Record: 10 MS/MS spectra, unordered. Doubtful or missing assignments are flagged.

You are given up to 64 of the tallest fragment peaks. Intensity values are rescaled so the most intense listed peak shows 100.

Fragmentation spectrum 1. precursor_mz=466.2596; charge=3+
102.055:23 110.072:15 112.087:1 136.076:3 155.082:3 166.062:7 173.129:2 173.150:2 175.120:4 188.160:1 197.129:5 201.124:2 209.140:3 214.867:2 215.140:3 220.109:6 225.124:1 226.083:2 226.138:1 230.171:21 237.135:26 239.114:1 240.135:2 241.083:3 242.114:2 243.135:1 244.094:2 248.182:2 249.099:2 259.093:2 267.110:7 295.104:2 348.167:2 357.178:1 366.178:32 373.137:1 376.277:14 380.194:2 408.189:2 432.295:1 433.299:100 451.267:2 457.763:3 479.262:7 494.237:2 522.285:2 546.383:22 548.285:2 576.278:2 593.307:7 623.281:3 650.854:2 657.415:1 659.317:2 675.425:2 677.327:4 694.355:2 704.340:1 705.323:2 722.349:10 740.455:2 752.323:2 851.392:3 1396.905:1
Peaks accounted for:
| m/z | ion |
|---|---|
| 376.28 | y1+ +K(tmt) |
| 433.30 | y2+ +G |
| 546.38 | y3+ +I |
| 675.43 | y4+ +E |
| 237.14 | b2+ +VH |
| 366.18 | b3+ +E |
| 479.26 | b4+ +L |
| 240.14 | b4++ |
| 593.31 | b5+ +N |
| 722.35 | b6+ +E |
| 851.39 | b7+ +E |
| 657.42 | y4-H2O+ |
| 348.17 | b3-H2O+ |
| 576.28 | b5-NH3+ |
| 704.34 | b6-H2O+ |
| 705.32 | b6-NH3+ |
| 209.14 | a2+ |
| 451.27 | a4+ |
| 694.36 | a6+ |
| 215.14 | internal EL-CO |
| 225.12 | internal EL-H2O |
| 226.08 | internal NE-H2O |
| 239.11 | internal HE-CO |
| 241.08 | internal EE-H2O |
| 243.14 | internal EL |
| 244.09 | internal NE |
| 249.10 | internal HE-H2O |
| 259.09 | internal EE |
| 267.11 | internal HE |
| 357.18 | internal ELN |
| 373.14 | internal NEE |
| 380.19 | internal HEL |
| 494.24 | internal HELN |
| 102.06 | immonium E |
| 110.07 | immonium H |
| 230.17 | tag ion |
Assignment: VHELNEEIGK(tmt)
Posterior probability: 0.99
Runners-up: nothing close
Modifications: a TMT 6/10/11-plex tag on K10; Calculated monoisotopic mass: 1395.7561 Da; Cleavages seen: 8 of 9; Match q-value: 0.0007

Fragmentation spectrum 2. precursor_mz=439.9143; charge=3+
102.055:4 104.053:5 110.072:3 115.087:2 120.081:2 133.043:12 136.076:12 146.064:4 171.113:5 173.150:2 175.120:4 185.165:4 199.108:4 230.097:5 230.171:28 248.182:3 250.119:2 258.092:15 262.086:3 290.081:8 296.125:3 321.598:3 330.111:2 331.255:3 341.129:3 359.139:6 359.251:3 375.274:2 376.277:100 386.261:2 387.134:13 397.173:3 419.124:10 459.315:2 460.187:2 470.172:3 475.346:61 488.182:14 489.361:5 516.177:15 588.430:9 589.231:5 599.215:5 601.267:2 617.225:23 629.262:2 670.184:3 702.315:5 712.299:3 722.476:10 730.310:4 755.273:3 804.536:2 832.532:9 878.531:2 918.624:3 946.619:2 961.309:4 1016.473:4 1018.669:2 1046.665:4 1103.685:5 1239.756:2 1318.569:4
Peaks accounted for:
| m/z | ion |
|---|---|
| 376.28 | y1+ +K(tmt) |
| 475.35 | y2+ +V |
| 588.43 | y3+ +L |
| 199.11 | b2+ +TP |
| 359.14 | b3+ +C(cam) |
| 488.18 | b4+ +E |
| 617.23 | b5+ +E |
| 730.31 | b6+ +I |
| 359.25 | y1-NH3+ |
| 341.13 | b3-H2O+ |
| 470.17 | b4-H2O+ |
| 599.22 | b5-H2O+ |
| 712.30 | b6-H2O+ |
| 171.11 | a2+ |
| 460.19 | a4+ |
| 589.23 | a5+ |
| 702.32 | a6+ |
| 230.10 | internal PC(cam)-CO |
| 258.09 | internal PC(cam) |
| 262.09 | internal C(cam)E-CO |
| 290.08 | internal C(cam)E |
| 387.13 | internal PC(cam)E |
| 419.12 | internal C(cam)EE |
| 516.18 | internal PC(cam)EE |
| 629.26 | internal PC(cam)EEI |
| 102.06 | immonium E |
| 133.04 | immonium C(cam) |
| 230.17 | tag ion |
Assignment: TPC(cam)EEILVK(tmt)
Posterior probability: 0.99
Runners-up: nothing close
Modifications: carbamidomethylation on C3 and a TMT 6/10/11-plex tag on K9; Calculated monoisotopic mass: 1316.7213 Da; Cleavages seen: 7 of 8; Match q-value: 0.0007; Protein: Filamin-A (FLNA, P21333); Taxon: Homo sapiens

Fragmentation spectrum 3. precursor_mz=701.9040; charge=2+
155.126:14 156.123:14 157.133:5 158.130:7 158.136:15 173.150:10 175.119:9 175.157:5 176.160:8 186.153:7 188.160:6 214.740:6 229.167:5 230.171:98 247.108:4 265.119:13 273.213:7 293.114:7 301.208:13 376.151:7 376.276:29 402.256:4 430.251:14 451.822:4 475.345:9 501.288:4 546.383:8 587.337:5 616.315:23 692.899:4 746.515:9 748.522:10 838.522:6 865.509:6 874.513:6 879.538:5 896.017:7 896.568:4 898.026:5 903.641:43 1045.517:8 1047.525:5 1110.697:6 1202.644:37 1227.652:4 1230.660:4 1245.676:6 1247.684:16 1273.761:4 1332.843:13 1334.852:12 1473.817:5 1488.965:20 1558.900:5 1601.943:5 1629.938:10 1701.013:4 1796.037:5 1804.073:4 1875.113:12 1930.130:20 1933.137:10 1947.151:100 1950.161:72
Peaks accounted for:
| m/z | ion |
|---|---|
| 175.12 | y1+ +R |
| 896.57 | y5+ |
| 1110.70 | y7+ +TI |
| 1273.76 | y8+ +Y |
| 293.11 | b2+ +EY |
| 879.54 | y5-NH3+ |
| 376.15 | b3-H2O+ |
| 265.12 | a2+ |
| 692.90 | precursor-H2O++ |
| 230.17 | tag ion |
Assignment: EYTINIHK(tmt)R
Posterior probability: 0.65
Runners-up: nothing close

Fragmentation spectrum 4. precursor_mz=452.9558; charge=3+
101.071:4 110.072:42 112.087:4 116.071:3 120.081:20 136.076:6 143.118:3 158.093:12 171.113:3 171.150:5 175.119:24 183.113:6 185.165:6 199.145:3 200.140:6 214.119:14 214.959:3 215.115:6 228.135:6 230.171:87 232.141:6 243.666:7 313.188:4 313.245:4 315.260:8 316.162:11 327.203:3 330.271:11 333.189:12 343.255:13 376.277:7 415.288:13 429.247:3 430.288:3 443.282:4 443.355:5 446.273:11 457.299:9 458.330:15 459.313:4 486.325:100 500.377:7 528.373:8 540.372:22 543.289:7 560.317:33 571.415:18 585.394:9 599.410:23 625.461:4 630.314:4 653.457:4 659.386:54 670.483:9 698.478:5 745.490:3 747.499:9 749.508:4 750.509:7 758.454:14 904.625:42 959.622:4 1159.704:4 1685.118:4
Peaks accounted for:
| m/z | ion |
|---|---|
| 175.12 | y1+ +R |
| 232.14 | y2+ +G |
| 333.19 | y3+ +T |
| 446.27 | y4+ +L |
| 560.32 | y5+ +N |
| 659.39 | y6+ +V |
| 758.45 | y7+ +V |
| 486.33 | b3+ +AGK(tmt) |
| 243.67 | b3++ |
| 599.41 | b4+ +I |
| 698.48 | b5+ +V |
| 158.09 | y1-NH3+ |
| 215.12 | y2-NH3+ |
| 316.16 | y3-NH3+ |
| 429.25 | y4-NH3+ |
| 543.29 | y5-NH3+ |
| 101.07 | a2+ |
| 458.33 | a3+ |
| 571.42 | a4+ |
| 670.48 | a5+ |
| 171.15 | internal VV-CO |
| 199.15 | internal VV |
| 200.14 | internal NL-CO |
| 214.12 | internal VN |
| 228.14 | internal NL |
| 313.19 | internal VVN |
| 327.20 | internal VNL |
| 415.29 | internal GK(tmt) |
| 528.37 | internal GK(tmt)I |
| 112.09 | immonium R-NH3 |
| 230.17 | tag ion |
Assignment: AGK(tmt)IVVNLTGR
Posterior probability: 0.99
Runners-up: nothing close
Modifications: a TMT 6/10/11-plex tag on K3; Calculated monoisotopic mass: 1355.8452 Da; Cleavages seen: 8 of 10; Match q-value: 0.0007; Protein: Small ribosomal subunit protein uS8 (RPS15A, P62244); Taxon: Homo sapiens

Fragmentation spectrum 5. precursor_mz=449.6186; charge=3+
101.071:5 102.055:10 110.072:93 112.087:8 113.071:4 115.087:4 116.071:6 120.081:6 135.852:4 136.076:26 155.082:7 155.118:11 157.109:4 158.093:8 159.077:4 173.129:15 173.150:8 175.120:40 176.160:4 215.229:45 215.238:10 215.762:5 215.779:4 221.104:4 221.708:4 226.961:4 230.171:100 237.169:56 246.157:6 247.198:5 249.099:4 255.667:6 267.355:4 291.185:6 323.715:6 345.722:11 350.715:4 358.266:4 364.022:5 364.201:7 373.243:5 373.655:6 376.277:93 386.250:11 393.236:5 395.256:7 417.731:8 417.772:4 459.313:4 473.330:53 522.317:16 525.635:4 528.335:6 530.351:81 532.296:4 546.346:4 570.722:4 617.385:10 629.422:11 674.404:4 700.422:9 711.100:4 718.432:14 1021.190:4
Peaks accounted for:
| m/z | ion |
|---|---|
| 376.28 | y1+ +K(tmt) |
| 473.33 | y2+ +P |
| 237.17 | y2++ |
| 530.35 | y3+ +G |
| 629.42 | y4+ +V |
| 459.31 | b2+ +K(tmt)T |
| 546.35 | b3+ +S |
| 617.39 | b4+ +A |
| 718.43 | b5+ +T |
| 358.27 | y1-H2O+ |
| 528.34 | b3-H2O+ |
| 700.42 | b5-H2O+ |
| 350.72 | b5-H2O++ |
| 230.17 | tag ion |
Assignment: K(tmt)TSATVGPK(tmt)
Posterior probability: 0.75
Runners-up: (tmt)-KTSATVGPK(tmt), 0.20
Protein: Histone H2AX (H2AX, P16104); Taxon: Homo sapiens

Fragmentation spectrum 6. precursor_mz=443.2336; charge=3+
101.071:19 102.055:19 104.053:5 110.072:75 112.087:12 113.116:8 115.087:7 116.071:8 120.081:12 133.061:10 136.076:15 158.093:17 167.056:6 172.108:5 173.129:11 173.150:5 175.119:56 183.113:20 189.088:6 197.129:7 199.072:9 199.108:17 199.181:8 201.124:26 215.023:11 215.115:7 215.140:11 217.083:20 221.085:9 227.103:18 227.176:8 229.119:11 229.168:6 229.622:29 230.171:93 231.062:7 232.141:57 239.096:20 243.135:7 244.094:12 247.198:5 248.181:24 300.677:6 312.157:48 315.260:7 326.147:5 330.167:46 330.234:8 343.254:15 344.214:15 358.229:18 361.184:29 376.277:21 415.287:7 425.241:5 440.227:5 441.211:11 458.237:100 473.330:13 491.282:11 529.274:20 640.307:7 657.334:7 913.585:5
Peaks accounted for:
| m/z | ion |
|---|---|
| 175.12 | y1+ +R |
| 232.14 | y2+ +G |
| 361.18 | y3+ +E |
| 458.24 | y4+ +P |
| 229.62 | y4++ |
| 529.27 | y5+ +A |
| 657.33 | y6+ +Q |
| 201.12 | b2+ +LS |
| 330.17 | b3+ +E |
| 158.09 | y1-NH3+ |
| 215.12 | y2-NH3+ |
| 440.23 | y4-H2O+ |
| 441.21 | y4-NH3+ |
| 640.31 | y6-NH3+ |
| 183.11 | b2-H2O+ |
| 312.16 | b3-H2O+ |
| 425.24 | b4-H2O+ |
| 173.13 | a2+ |
| 189.09 | internal SE-CO |
| 199.07 | internal SE-H2O |
| 199.11 | internal PE-CO |
| 199.18 | internal LL-CO |
| 215.14 | internal EL-CO |
| 217.08 | internal SE |
| 227.10 | internal PE |
| 227.18 | internal LL |
| 229.12 | internal LD |
| 243.14 | internal EL |
| 244.09 | internal DQ |
| 101.07 | immonium Q |
| 102.06 | immonium E |
| 112.09 | immonium R-NH3 |
Assignment: LSELLDQAPEGR
Posterior probability: 0.99
Runners-up: nothing close
Modifications: none; Calculated monoisotopic mass: 1326.6779 Da; Cleavages seen: 8 of 11; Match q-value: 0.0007; Protein: Mucosa-associated lymphoid tissue lymphoma translocation protein 1 (MALT1, Q9UDY8); Taxon: Homo sapiens

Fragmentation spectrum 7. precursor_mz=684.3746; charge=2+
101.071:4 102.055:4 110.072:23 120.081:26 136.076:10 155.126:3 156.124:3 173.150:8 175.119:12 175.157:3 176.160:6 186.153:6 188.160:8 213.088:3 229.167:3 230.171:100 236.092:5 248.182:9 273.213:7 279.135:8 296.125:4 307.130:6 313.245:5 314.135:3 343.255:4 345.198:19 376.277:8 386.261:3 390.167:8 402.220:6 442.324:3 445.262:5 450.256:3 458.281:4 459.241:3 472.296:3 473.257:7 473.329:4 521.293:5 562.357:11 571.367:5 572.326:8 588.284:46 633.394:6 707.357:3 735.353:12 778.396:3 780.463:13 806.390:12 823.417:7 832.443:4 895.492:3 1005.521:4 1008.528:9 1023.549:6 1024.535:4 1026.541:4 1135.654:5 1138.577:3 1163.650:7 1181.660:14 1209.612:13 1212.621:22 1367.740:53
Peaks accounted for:
| m/z | ion |
|---|---|
| 562.36 | y2+ +K(tmt)W |
| 633.39 | y3+ +A |
| 780.46 | y4+ +F |
| 895.49 | y5+ +D |
| 1023.55 | y7+ +GA |
| 345.20 | b1+ +(tmt)-D |
| 402.22 | b2+ +G |
| 473.26 | b3+ +A |
| 588.28 | b4+ +D |
| 735.35 | b5+ +F |
| 806.39 | b6+ +A |
| 1163.65 | b7+ +K(tmt) |
| 445.26 | a3+ |
| 707.36 | a5+ |
| 778.40 | a6+ |
| 1135.65 | a7+ |
| 1367.74 | precursor+ |
| 120.08 | immonium F |
| 230.17 | tag ion |
Assignment: (tmt)-DGADFAK(tmt)W
Posterior probability: 0.99
Runners-up: nothing close
Modifications: a TMT 6/10/11-plex tag on the N-terminus and a TMT 6/10/11-plex tag on K7; Calculated monoisotopic mass: 1366.7287 Da; Cleavages seen: 7 of 7; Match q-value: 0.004

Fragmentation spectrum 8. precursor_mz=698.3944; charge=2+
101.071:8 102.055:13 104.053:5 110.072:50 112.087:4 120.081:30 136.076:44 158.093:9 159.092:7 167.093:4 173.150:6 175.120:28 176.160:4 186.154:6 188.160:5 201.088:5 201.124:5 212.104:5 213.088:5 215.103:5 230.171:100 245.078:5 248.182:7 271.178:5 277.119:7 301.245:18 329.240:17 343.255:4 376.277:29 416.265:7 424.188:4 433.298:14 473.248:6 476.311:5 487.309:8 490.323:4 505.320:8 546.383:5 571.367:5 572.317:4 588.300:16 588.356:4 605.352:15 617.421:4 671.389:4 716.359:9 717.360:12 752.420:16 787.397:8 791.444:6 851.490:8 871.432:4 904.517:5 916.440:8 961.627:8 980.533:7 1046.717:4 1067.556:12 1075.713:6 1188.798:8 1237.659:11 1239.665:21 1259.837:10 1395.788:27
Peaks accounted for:
| m/z | ion |
|---|---|
| 175.12 | y1+ +R |
| 416.27 | y3+ +QL |
| 791.44 | y6+ +FVE |
| 1067.56 | y8+ +FE |
| 329.24 | b1+ +(tmt)-V |
| 476.31 | b2+ +F |
| 605.35 | b3+ +E |
| 752.42 | b4+ +F |
| 851.49 | b5+ +V |
| 980.53 | b6+ +E |
| 158.09 | y1-NH3+ |
| 271.18 | y2-NH3+ |
| 301.25 | a1+ |
| 1395.79 | precursor+ |
| 424.19 | internal FEF |
| 101.07 | immonium Q |
| 102.06 | immonium E |
| 112.09 | immonium R-NH3 |
| 120.08 | immonium F |
| 230.17 | tag ion |
Assignment: (tmt)-VFEFVEQLR
Posterior probability: 0.99
Runners-up: nothing close
Modifications: a TMT 6/10/11-plex tag on the N-terminus; Calculated monoisotopic mass: 1394.7761 Da; Cleavages seen: 7 of 8; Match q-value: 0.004; Protein: Fatty acid synthase (FASN, P49327); Taxon: Homo sapiens

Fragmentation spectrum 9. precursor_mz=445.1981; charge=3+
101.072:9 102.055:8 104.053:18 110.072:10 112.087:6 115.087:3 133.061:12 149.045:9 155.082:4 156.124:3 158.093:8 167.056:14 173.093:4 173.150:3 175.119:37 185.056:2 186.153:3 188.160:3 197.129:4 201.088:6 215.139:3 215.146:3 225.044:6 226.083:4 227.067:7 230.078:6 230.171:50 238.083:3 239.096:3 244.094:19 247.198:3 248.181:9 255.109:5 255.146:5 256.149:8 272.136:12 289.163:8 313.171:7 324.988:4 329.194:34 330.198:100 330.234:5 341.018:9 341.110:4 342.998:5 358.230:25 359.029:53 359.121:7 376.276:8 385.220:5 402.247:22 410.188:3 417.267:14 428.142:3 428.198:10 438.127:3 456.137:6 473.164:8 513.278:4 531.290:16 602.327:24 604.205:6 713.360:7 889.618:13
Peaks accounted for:
| m/z | ion |
|---|---|
| 175.12 | y1+ +R |
| 289.16 | y2+ +N |
| 402.25 | y3+ +L |
| 531.29 | y4+ +E |
| 602.33 | y5+ +A |
| 244.09 | b2+ +DQ |
| 359.12 | b3+ +D |
| 473.16 | b4+ +N |
| 604.21 | b5+ +M |
| 158.09 | y1-NH3+ |
| 272.14 | y2-NH3+ |
| 385.22 | y3-NH3+ |
| 513.28 | y4-H2O+ |
| 713.36 | y6-NH3+ |
| 226.08 | b2-H2O+ |
| 227.07 | b2-NH3+ |
| 341.11 | b3-H2O+ |
| 456.14 | b4-NH3+ |
| 101.07 | immonium Q |
| 102.06 | immonium E |
| 104.05 | immonium M |
| 112.09 | immonium R-NH3 |
Assignment: DQDNMQAELNR
Posterior probability: 0.99
Runners-up: nothing close
Modifications: none; Calculated monoisotopic mass: 1332.5728 Da; Cleavages seen: 9 of 10; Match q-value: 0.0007; Protein: Kinesin-1 heavy chain (KIF5B, P33176); Taxon: Homo sapiens

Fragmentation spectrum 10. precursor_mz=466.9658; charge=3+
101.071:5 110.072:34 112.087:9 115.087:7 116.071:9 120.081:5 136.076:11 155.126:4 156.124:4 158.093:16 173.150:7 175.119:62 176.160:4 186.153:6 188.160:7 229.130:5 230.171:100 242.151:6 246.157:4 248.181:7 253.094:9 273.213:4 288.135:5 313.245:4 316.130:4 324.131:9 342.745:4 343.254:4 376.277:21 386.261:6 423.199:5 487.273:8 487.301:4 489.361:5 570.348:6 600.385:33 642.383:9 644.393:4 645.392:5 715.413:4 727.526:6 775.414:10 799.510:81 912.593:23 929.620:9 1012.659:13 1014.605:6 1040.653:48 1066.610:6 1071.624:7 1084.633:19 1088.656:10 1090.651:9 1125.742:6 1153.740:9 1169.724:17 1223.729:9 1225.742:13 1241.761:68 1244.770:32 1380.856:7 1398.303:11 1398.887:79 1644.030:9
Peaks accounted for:
| m/z | ion |
|---|---|
| 175.12 | y1+ +R |
| 246.16 | y2+ +A |
| 487.30 | y4+ +QL |
| 600.39 | y5+ +I |
| 715.41 | y6+ +D |
| 342.75 | b2++ +(tmt)-PK(tmt) |
| 799.51 | b3+ +D |
| 912.59 | b4+ +I |
| 1040.65 | b5+ +Q |
| 1153.74 | b6+ +L |
| 158.09 | y1-NH3+ |
| 229.13 | y2-NH3+ |
| 1012.66 | a5+ |
| 1125.74 | a6+ |
| 1398.89 | precursor+ |
| 101.07 | immonium Q |
| 112.09 | immonium R-NH3 |
| 230.17 | tag ion |
Assignment: (tmt)-PK(tmt)DIQLAR
Posterior probability: 0.99
Runners-up: nothing close
Modifications: a TMT 6/10/11-plex tag on the N-terminus and a TMT 6/10/11-plex tag on K2; Calculated monoisotopic mass: 1397.8760 Da; Cleavages seen: 6 of 7; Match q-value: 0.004

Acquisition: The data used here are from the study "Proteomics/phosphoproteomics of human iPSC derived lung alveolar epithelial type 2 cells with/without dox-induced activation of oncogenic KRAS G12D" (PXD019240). Sample: Homo sapiens. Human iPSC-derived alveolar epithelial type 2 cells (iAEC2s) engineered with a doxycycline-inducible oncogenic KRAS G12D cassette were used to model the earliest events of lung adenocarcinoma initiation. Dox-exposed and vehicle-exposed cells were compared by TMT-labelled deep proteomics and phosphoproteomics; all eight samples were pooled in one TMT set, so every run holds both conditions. Peptides were generated by digestion with trypsin. MS instrument: Q Exactive HF-X. Note that fragments of known charge are reported as if singly charged.